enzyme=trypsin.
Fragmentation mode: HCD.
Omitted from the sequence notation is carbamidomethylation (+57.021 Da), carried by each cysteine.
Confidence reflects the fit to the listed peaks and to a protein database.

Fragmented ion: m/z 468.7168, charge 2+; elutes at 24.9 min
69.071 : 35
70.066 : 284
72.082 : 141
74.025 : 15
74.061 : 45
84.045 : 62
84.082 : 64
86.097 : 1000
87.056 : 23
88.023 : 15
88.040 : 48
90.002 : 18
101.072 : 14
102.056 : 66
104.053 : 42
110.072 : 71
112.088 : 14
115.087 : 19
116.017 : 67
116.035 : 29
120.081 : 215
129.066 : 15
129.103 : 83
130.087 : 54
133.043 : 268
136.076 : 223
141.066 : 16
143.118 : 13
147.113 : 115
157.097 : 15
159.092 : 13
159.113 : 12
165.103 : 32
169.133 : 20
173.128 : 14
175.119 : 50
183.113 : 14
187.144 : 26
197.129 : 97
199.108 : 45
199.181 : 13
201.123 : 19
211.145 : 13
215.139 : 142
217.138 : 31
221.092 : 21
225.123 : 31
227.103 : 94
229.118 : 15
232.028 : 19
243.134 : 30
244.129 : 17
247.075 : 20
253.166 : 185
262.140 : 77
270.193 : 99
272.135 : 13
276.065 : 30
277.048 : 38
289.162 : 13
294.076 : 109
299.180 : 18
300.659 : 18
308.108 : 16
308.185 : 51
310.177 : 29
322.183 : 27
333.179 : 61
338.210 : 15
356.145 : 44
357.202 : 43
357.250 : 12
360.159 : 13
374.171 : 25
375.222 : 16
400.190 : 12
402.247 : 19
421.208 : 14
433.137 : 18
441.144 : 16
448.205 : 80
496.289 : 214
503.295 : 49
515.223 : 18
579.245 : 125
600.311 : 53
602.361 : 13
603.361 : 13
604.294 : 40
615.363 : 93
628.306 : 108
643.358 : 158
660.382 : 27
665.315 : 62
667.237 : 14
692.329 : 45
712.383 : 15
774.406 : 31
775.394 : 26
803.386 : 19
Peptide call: LRPEFCD
Estimated probability: 70%
Could also be: something else (confidence 30%)
Precursor neutral mass: 935.419 Da
What each peak is:
mz,ion
294.076,y2
441.144,y3
667.237,y5
270.193,b2
496.289,b4
643.358,b5
322.183,b5++
803.386,b6
116.035,y1-H2O
276.065,y2-H2O
253.166,b2-NH3
615.363,a5
775.394,a6
374.171,internal PEF
70.066,imm P
84.045,imm E-H2O
86.097,imm L/I
88.040,imm D
102.056,imm E
112.088,imm R-NH3
120.081,imm F
133.043,imm C(cam)